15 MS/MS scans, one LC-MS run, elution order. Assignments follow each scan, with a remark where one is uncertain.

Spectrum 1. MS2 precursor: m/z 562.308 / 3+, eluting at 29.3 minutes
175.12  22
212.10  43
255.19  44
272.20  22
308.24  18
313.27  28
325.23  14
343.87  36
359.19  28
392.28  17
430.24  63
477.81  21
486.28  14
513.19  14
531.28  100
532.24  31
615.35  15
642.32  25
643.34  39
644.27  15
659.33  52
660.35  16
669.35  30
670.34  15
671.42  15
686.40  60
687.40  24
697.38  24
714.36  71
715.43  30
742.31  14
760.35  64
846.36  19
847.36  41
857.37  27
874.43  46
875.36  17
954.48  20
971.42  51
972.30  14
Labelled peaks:
* 175.12 = y1
* 272.20 = y2
* 359.19 = y3
* 430.24 = y4
* 486.28 = y9 2+
* 531.28 = y5
* 532.24 = y5 M+1
* 615.35 = a5
* 642.32 = y6-NH3
* 643.34 = b5
* 644.27 = b5 M+1
* 659.33 = y6
* 660.35 = y6 M+1
* 697.38 = b6-NH3
* 714.36 = b6
* 715.43 = b6 M+1
* 760.35 = y7
* 857.37 = y8-NH3
* 874.43 = y8
* 875.36 = y8 M+1
* 954.48 = y9-NH3
* 971.42 = y9
* 972.30 = y9 M+1
Matches:
  (+43.01)-RKTTLAPNTQTASPR (confidence 85%)

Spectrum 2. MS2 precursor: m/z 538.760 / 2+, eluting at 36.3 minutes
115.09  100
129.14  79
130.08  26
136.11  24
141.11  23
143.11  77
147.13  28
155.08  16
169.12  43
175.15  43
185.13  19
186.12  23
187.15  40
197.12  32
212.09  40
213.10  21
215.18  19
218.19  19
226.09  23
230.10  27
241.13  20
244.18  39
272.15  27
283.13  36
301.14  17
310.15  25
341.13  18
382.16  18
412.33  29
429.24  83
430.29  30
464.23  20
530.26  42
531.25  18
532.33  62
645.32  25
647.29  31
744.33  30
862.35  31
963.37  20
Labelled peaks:
* 175.15 = y1
* 187.15 = a2
* 197.12 = b2-H2O
* 215.18 = b2
* 272.15 = y2-NH3
* 412.33 = b4-H2O
* 532.33 = y4
* 647.29 = y5
* 862.35 = y7
* 963.37 = y8
Matches:
  ITTNN(+0.98)GWNR (confidence 95%)

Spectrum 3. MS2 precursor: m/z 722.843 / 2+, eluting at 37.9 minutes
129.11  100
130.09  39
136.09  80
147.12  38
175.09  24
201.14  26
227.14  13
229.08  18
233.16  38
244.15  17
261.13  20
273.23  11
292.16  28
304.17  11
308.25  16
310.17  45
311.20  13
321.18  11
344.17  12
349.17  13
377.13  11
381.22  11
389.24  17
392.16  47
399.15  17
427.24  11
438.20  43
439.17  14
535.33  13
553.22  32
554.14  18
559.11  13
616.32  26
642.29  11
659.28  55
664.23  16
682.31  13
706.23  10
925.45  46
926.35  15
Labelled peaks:
* 129.11 = y1-H2O
* 136.09 = immonium Y
* 147.12 = y1
* 201.14 = a2
* 229.08 = b2
* 292.16 = y2-H2O
* 310.17 = y2
* 381.22 = y3
* 392.16 = b3
* 438.20 = y4
* 439.17 = y4 M+1
* 535.33 = y5-H2O
* 553.22 = y5
* 664.23 = b6
* 682.31 = y6
* 925.45 = y9
* 926.35 = y9 M+1
Matches:
  MPYKGSVEN(+0.98)GAYK (confidence 98%)

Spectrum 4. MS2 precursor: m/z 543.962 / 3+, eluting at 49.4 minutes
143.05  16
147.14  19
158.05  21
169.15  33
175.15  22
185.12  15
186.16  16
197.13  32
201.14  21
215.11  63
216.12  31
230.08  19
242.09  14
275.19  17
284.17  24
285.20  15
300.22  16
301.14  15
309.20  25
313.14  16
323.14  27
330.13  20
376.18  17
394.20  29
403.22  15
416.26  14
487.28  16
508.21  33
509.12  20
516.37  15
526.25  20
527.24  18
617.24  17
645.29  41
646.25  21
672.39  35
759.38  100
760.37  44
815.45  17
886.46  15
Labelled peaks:
* 147.14 = y1
* 185.12 = b2
* 275.19 = y2
* 323.14 = b6 2+
* 394.20 = y12 3+
* 403.22 = y4
* 508.21 = b5 or b10 2+
* 516.37 = y5
* 617.24 = a6
* 645.29 = b6
* 646.25 = b6 M+1
* 815.45 = y8 or b8
* 886.46 = b9 or y9
Matches:
  (+27.99)-GVHEGHVAAEVIAGKK (confidence 85%)

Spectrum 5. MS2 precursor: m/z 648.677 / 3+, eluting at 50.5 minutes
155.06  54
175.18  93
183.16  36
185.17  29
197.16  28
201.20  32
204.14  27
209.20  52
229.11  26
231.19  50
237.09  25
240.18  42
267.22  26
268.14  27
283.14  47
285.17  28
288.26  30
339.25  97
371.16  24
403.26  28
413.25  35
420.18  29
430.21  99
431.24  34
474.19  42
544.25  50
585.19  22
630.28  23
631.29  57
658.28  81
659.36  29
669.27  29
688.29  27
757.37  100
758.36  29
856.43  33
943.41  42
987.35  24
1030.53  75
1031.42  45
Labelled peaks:
* 175.18 = y1
* 267.22 = b2-H2O
* 268.14 = b2-NH3
* 285.17 = b2
* 430.21 = y4
* 431.24 = y4 M+1
* 544.25 = y5
* 658.28 = y6
* 659.36 = y6 M+1
* 757.37 = y7
* 758.36 = y7 M+1
* 856.43 = y8
* 943.41 = y9
* 1030.53 = y10
* 1031.42 = y10 M+1
Matches:
  (+43.01)-KIVTEGDKSSVVNNPTGR (confidence 90%)

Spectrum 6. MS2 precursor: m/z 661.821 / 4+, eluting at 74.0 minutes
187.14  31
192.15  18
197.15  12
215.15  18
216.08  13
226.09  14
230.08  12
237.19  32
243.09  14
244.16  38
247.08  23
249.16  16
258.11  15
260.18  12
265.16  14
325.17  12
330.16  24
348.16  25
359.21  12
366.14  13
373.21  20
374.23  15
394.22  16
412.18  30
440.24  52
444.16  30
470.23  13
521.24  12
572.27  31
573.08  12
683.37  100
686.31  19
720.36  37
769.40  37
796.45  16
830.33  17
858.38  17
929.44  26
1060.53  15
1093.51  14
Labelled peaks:
* 187.14 = b3 2+
* 230.08 = a2
* 243.09 = y2-NH3
* 258.11 = b2
* 260.18 = y2
* 373.21 = b3
* 374.23 = y4
* 394.22 = b7 2+
* 444.16 = b4
* 470.23 = y9 2+
* 572.27 = b5
* 573.08 = b5 M+1
* 686.31 = b6
* 720.36 = y14 2+
* 769.40 = b7-H2O
* 830.33 = y24 3+ or a8
* 858.38 = b8 or y16 2+
* 929.44 = b9 or y18 2+
Matches:
  RTDAQNTAAYIGN(+0.98)GDRAETYTGGLK (confidence 85%)

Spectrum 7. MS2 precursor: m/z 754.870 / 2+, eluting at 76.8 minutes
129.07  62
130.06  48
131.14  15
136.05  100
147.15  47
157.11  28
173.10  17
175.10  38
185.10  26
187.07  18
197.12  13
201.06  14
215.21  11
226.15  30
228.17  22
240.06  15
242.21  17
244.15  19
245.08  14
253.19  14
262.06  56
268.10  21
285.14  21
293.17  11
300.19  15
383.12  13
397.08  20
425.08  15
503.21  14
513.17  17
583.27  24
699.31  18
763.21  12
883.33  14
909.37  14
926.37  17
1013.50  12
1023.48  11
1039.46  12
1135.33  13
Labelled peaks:
* 129.07 = y1-H2O
* 136.05 = immonium Y
* 147.15 = y1
* 228.17 = b2
* 244.15 = y2-H2O
* 262.06 = y2
* 285.14 = b3
* 425.08 = y3
* 583.27 = y5
* 909.37 = b8-NH3
* 926.37 = b8
Matches:
  (+43.01)-ALGELRQDGTYDK (confidence 70%)

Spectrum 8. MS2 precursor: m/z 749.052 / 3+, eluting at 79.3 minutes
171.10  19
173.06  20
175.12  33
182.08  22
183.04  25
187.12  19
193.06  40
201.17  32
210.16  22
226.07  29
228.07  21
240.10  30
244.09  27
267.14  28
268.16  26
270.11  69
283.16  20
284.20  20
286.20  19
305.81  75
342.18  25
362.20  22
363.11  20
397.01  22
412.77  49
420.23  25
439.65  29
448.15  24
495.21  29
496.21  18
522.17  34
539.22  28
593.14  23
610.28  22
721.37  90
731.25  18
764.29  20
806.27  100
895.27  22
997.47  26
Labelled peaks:
* 270.11 = b4 2+ or b2-NH3
* 305.81 = b5 2+
* 362.20 = b6 2+
* 412.77 = b7 2+
* 420.23 = y4
* 448.15 = b8 2+
* 522.17 = b4-NH3
* 539.22 = b4
* 593.14 = b5-NH3
* 610.28 = b5
* 764.29 = y7
* 806.27 = b7-H2O
* 895.27 = b8
Matches:
  (+43.01)-RSHDALTAVTSLSVDKTSGEK (confidence 30%)

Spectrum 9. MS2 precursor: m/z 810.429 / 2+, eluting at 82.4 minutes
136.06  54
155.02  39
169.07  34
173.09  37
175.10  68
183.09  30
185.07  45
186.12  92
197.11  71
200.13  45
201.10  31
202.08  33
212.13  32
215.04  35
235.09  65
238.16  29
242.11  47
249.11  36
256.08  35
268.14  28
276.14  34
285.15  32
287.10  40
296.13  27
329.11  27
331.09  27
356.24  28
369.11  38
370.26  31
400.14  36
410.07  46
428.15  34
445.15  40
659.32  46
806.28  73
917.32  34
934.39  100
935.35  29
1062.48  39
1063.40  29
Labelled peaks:
* 175.10 = y1
* 256.08 = b3-H2O
* 331.09 = b4 or y3
* 428.15 = b5-NH3 or y4-NH3
* 445.15 = y4
* 659.32 = y6
* 806.28 = y7
* 934.39 = y8
* 935.35 = y8 M+1
* 1062.48 = y9
* 1063.40 = y9 M+1
Matches:
  ASN(+0.98)GNLKQFTINVGR (confidence 80%)
  ASNGN(+0.98)LKQFTINVGR (confidence 5%)
The peaks do not settle the modification site.

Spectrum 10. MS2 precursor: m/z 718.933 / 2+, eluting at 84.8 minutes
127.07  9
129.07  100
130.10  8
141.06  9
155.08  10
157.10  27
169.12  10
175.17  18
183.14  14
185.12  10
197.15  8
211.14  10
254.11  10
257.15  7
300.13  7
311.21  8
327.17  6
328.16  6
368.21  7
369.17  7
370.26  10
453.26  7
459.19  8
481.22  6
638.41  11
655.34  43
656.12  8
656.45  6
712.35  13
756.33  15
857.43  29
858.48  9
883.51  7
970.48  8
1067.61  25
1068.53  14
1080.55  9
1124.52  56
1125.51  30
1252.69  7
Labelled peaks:
* 157.10 = a2 or y1-H2O
* 175.17 = y1
* 185.12 = b2
* 327.17 = y3-H2O
* 370.26 = b4
* 459.19 = y5
* 638.41 = y7-NH3
* 655.34 = y7
* 756.33 = y8
* 857.43 = y9
* 858.48 = y9 M+1
* 970.48 = y10
* 1067.61 = y11
* 1068.53 = y11 M+1
* 1124.52 = y12
* 1125.51 = y12 M+1
* 1252.69 = y13
Matches:
  AIKGPLTTPVGGGIR (confidence 99%)

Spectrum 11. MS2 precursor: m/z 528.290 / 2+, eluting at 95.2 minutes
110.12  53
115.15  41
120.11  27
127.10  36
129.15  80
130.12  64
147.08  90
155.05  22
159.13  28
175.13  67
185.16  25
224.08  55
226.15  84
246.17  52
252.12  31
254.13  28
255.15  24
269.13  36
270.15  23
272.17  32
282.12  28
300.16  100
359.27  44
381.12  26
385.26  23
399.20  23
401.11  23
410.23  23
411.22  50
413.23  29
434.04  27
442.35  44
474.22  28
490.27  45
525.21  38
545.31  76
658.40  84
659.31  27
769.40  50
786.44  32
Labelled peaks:
* 129.15 = y1-H2O
* 147.08 = y1
* 155.05 = b2-H2O
* 246.17 = y2
* 252.12 = b3-H2O
* 359.27 = y3
* 381.12 = b4-NH3
* 442.35 = y8 2+
* 474.22 = y4
* 545.31 = y5
* 658.40 = y6
* 659.31 = y6 M+1
* 786.44 = y7
Matches:
  N(+0.98)GPQLADLVK (confidence 99%)

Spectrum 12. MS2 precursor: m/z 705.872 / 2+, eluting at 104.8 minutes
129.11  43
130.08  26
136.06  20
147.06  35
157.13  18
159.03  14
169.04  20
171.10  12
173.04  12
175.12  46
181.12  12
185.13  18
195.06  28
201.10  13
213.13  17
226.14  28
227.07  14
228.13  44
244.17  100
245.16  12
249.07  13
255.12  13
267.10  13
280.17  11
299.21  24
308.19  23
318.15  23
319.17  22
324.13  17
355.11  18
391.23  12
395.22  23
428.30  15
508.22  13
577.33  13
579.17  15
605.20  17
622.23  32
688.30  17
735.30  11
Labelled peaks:
* 129.11 = y1-H2O
* 147.06 = y1
* 226.14 = y2-H2O
* 228.13 = b2
* 244.17 = y2
* 299.21 = b3
* 395.22 = y7 2+
* 428.30 = b4
* 577.33 = y5
* 622.23 = b6
* 735.30 = b7
Matches:
  (+43.01)-ALAEHGIVFGEPK (confidence 90%)

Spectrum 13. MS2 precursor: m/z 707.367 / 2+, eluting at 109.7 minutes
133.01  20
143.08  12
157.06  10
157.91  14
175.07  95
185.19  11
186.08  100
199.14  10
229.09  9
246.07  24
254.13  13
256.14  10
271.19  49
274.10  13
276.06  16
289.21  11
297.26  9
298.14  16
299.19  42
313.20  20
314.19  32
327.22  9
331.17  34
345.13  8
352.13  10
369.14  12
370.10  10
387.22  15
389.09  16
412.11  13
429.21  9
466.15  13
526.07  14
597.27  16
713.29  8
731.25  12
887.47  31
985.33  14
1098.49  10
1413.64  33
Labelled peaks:
* 157.06 = y1-H2O
* 175.07 = y1
* 186.08 = b2
* 271.19 = a3
* 299.19 = b3
* 313.20 = y2-H2O
* 314.19 = y2-NH3
* 331.17 = y2
* 412.11 = b4
* 429.21 = y3-NH3
* 597.27 = y5-NH3
* 887.47 = y7
* 1098.49 = y9-NH3
Matches:
  (+43.01)-AALIDC(+57.02)LAPDRR (confidence 85%)

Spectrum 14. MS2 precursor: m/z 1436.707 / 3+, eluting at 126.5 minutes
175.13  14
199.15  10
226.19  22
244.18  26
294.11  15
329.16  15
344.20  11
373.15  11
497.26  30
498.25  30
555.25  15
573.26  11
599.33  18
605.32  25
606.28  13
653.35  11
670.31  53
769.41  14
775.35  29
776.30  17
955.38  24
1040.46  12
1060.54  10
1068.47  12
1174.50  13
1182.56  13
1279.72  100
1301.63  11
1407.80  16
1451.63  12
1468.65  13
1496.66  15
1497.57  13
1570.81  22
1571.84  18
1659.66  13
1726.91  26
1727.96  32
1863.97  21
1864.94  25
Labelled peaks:
* 226.19 = y2-H2O
* 244.18 = y2
* 555.25 = b6
* 670.31 = b7
* 769.41 = b8
* 955.38 = b9
* 1040.46 = a10
* 1060.54 = y8-NH3
* 1068.47 = b10
* 1182.56 = b11
* 1451.63 = b26 2+
* 1468.65 = a14
* 1496.66 = b14
* 1497.57 = b14 M+1
* 1659.66 = b15
Matches:
  RLGGNGDVWLNANEYPTAVEFQLTQQTLNRYPEC(+57.02)QPK isolated at M+1 (confidence 90%)

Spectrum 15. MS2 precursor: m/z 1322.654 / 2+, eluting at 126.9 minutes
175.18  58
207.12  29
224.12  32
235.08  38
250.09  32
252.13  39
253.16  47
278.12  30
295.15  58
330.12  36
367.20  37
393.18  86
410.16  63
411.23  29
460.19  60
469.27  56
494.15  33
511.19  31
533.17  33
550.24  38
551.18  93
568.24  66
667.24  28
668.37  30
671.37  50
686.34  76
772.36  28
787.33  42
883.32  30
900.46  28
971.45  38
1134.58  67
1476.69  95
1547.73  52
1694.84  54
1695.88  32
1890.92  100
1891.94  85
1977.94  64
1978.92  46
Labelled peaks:
* 175.18 = y1
* 278.12 = b2-NH3
* 295.15 = b2
* 330.12 = y3-NH3
* 410.16 = b3
* 460.19 = y4
* 494.15 = b4-NH3
* 511.19 = b4
* 550.24 = b5-H2O
* 551.18 = b5-NH3
* 568.24 = b5
* 667.24 = b6
* 668.37 = y6-H2O
* 686.34 = y6
* 787.33 = y7
* 900.46 = y8
* 971.45 = y9
* 1134.58 = y10
* 1476.69 = y14
* 1547.73 = y15
* 1694.84 = y16
* 1695.88 = y16 M+1
* 1890.92 = y18
* 1891.94 = y18 M+1
* 1977.94 = y19
* 1978.92 = y19 M+1
Matches:
  (+43.01)-NHDTGVSPVFAGGVEYAITPEIATR (confidence 90%)

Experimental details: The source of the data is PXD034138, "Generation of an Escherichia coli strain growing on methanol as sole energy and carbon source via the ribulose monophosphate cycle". The sample was prepared from Escherichia coli. The sample: material: cells. The protease here was trypsin. Tandem mass spectra were obtained on Orbitrap Fusion Lumos. MS2 resolution: low (0.5 m/z tolerance).